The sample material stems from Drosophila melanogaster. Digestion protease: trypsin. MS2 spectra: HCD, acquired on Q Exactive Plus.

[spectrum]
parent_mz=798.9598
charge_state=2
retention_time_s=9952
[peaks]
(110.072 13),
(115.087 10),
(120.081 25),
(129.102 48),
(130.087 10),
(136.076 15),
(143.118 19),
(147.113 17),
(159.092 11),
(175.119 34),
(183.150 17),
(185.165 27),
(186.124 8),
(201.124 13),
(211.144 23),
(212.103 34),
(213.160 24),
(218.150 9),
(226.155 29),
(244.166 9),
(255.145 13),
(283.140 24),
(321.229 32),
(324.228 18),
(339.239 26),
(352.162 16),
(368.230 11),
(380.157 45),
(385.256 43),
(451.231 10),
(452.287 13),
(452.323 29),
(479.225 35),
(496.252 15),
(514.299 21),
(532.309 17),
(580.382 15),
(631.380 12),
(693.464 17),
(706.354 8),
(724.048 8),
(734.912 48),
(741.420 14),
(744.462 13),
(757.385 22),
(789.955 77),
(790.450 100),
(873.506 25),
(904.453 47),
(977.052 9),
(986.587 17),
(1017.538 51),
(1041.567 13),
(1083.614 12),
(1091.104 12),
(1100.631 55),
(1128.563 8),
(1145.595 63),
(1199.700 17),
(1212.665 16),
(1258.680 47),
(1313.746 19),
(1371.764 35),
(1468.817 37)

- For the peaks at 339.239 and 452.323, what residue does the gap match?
  The gap equals 113.084 and corresponds to leucine or isoleucine (L/I), which has a residue mass of 113.084.

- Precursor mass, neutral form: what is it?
  Taking the proton mass 1.00728 off the m/z and then multiplying by 2 gives 1595.905 Da.

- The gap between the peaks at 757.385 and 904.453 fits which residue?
  The gap amounts to 147.068; the matching residue is phenylalanine (F) at residue mass 147.068.

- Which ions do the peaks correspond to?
  y1 (175.119), y3 (385.256), y4 (514.299), y6 (757.385), y7 (904.453), y8 (1017.538), y9 (1145.595), y10 (1258.680), y11 (1371.764), y12 (1468.817), y12++ (734.912), b2 (226.155), b3 (339.239), b4 (452.323), b5 (580.382), b6 (693.464), b9 (1083.614), b10 (1212.665), y3-NH3 (368.230), y9-NH3 (1128.563), b3-H2O (321.229), prec-H2O++ (789.955), prec-NH3++ (790.450), int(PL-CO) (183.150), int(PL) (211.144), int(PLL) (324.228), int(PLLQ) (452.287), imm(F) (120.081)

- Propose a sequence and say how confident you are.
  KPLLQLFNEEPLR
Assignment confidence: secure, 99%
Not ruled out: none
Probable co-eluting peptide: GGPANVNLELVNSLAK (2+), giving y1 (147.113), b3 (212.103), y2 (218.150), b4 (283.140), b6 (496.252), y5 (532.309), y6 (631.380), y7 (744.462), y8 (873.506), y9 (986.587), y10 (1100.631), y11 (1199.700), y12 (1313.746)